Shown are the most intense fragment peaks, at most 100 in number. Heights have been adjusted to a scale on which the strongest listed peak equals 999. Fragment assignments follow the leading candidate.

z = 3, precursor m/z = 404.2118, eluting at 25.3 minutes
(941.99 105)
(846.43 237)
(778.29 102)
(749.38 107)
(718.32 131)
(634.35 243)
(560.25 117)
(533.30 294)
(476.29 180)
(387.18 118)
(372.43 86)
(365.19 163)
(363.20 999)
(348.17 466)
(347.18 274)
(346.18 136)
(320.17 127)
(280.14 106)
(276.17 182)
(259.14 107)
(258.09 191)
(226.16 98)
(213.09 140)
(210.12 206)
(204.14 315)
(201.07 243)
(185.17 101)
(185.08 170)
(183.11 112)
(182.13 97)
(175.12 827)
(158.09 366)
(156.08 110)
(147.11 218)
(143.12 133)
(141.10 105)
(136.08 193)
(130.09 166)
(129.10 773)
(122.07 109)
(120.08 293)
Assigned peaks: 158.09 is y1-NH3 | 175.12 is y1 | 210.12 is b2-H2O | 213.09 is internal PD | 259.14 is y2-NH3 | 276.17 is y2 | 280.14 is b5-H2O(2+) | 346.18 is y3-NH3 | 347.18 is b3-H2O | 348.17 is b3-NH3 | 363.20 is y3 | 365.19 is b3 | 476.29 is y4 | 533.30 is y5 | 560.25 is b5-NH3 | 634.35 is y6 | 718.32 is b7-NH3 | 749.38 is y7 | 846.43 is y8
Best match: QVHPDTGISTR, 0.99
PTMs: none; Mass error: +2.8 ppm; Share of listed intensity explained: 57%; Measured neutral mass: 1209.614 Da; Order taken from the database: Q1-H3

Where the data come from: Sample details: material: conidial surface peptides (trypsin shaving); medium: potato dextrose agar. The protease here was trypsin. Data acquired on Q Exactive HF.